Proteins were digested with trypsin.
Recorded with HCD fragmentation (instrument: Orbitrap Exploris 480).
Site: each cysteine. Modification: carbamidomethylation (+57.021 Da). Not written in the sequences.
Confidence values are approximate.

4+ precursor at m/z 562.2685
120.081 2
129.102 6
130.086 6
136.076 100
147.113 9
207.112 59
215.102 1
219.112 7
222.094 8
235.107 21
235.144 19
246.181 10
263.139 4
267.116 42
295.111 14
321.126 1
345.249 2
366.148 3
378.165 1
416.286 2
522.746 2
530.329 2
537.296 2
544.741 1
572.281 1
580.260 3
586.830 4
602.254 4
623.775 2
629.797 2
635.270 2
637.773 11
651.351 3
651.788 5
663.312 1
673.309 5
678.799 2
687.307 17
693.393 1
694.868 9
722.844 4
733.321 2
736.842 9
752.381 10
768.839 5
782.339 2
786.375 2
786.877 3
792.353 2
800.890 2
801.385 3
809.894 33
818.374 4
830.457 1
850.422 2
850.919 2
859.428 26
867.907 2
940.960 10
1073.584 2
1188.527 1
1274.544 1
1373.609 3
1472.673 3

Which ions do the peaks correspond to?
y(1) +K (147.113), y(2) +V (246.181), y(3) +V (345.249), y(4) +A (416.286), y(5) +N (530.329), y(6) +Y (693.393), y(7) +H (830.457), y(9) +SR (1073.584), y(9)++ (537.296), y(10)++ +V (586.830), y(11)++ +E (651.351), y(12)++ +S (694.868), y(13)++ +D (752.381), y(14)++ +D (809.894), y(15)++ +V (859.428), y(16)++ +Y (940.960), b(2) +AY (235.107), b(3) +M (366.148), y(1)-H2O (129.102), y(1)-NH3 (130.086), y(14)-H2O++ (800.890), y(14)-NH3++ (801.385), y(15)-H2O++ (850.422), y(15)-NH3++ (850.919), a(2) (207.112), int. VD (215.102), int. YV-CO (235.144), int. YV (263.139), int. YM-CO (267.116), int. YM (295.111), int. YVD (378.165), Imm-Y (136.076)

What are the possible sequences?
AYMYVDDSEVSRHYNAVVK
Est. probability: 99%

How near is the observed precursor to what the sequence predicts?
That is an error of -1.1 ppm, since the calculated m/z is 562.2691.

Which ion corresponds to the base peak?
That peak, m/z 136.076, is Imm-Y: the immonium ion of tyrosine.